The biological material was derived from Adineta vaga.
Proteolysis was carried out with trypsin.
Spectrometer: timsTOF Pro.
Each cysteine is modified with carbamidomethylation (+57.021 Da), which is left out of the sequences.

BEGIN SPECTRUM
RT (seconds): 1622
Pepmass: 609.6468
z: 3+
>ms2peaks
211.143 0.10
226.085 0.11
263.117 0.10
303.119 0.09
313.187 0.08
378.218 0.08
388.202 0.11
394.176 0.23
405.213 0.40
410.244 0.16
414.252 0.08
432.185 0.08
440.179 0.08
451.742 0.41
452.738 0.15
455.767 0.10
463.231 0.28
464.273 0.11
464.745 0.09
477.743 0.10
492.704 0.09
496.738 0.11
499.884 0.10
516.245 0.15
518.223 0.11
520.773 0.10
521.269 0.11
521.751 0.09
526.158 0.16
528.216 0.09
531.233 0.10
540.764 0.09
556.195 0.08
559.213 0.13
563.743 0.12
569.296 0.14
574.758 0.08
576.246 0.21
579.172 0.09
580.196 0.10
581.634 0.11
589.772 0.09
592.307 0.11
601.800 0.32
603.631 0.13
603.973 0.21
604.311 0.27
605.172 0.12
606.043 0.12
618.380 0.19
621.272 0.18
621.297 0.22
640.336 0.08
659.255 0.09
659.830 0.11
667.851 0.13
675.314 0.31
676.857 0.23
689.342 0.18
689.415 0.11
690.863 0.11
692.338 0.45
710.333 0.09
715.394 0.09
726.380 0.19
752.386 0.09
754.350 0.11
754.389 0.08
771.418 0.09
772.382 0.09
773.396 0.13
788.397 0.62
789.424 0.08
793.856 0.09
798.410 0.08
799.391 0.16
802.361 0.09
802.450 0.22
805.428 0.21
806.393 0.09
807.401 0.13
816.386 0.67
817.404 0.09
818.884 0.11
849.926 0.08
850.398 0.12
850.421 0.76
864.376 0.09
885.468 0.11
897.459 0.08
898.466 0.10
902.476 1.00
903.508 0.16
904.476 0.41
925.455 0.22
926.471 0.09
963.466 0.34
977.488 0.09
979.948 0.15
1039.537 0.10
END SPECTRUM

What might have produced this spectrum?
KSCAEVIHPLAQVCSK
ID confidence: secure, 99%

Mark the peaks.
902.476 y_8 | 788.397 b_7 | 692.338 y_6 | 451.742 y_8^2 | 675.314 b_6 | 463.231 b_8^2 | 604.311 precursor-17^3 isotope | 394.176 y_3 | 925.455 b_8 | 621.297 y_5 | 576.246 b_5 | 805.428 y_7 | 603.973 precursor-17^3 | 726.380 y_13^2 | 559.213 b_5-17 | 667.851 b_12^2 | 690.863 y_12^2 | 1039.537 y_9 | 806.393 y_14^2 | 849.926 y_15^2 | 897.459 a_8 | 313.187 internal LAQ

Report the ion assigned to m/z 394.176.
That peak, m/z 394.176, is y_3: the last 3 residues (CSK), charge 1+.

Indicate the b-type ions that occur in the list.
b5, b6, b7, b8 and b12.

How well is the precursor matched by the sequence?
The mass error is +0.4 ppm, as the calculated m/z is 609.6466.